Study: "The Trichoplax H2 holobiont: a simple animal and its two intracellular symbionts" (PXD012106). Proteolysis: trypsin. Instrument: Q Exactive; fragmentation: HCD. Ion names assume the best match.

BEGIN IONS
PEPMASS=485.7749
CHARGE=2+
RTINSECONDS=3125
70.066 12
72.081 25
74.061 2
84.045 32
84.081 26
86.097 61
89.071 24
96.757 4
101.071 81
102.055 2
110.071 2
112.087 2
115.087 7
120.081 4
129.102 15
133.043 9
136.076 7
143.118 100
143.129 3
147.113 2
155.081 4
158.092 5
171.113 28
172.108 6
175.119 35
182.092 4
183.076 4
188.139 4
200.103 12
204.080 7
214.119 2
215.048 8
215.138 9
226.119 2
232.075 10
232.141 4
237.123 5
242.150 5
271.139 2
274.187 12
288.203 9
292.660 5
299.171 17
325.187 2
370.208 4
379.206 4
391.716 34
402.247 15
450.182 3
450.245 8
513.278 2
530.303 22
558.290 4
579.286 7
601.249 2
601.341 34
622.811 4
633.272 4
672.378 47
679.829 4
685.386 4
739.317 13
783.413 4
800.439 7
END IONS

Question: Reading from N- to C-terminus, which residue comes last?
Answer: Arginine, i.e. R.

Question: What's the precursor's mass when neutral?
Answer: Evaluating 2 × (m/z − 1.00728) gives 969.535 Da.

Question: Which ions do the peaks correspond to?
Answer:
m/z 143.118: a2
m/z 101.071: immonium Q
m/z 86.097: immonium L/I
m/z 672.378: y6
m/z 175.119: y1
m/z 601.341: y5
m/z 84.045: immonium Q-NH3
m/z 171.113: b2
m/z 72.081: immonium V
m/z 530.303: y4
m/z 299.171: b3
m/z 402.247: y3
m/z 274.187: y2
m/z 200.103: int(QA)
m/z 800.439: y7
m/z 172.108: int(QA-CO)
m/z 242.150: int(LQ)
m/z 292.660: y5-NH3++
m/z 158.092: y1-NH3
m/z 783.413: y7-NH3
m/z 370.208: b4
m/z 513.278: y4-NH3
m/z 271.139: int(QAA)
m/z 112.087: immonium R-NH3

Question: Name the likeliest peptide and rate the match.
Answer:
#1 GLQAAQQVR: 0.99
Probable second peptide in the scan: AC[+57.0215]C[+57.0215]EAFGR, 2+, precursor 485.70. Ions: b2 232.075, y2 232.141, y3 379.206, y4 450.245, y5 579.286, y6 739.317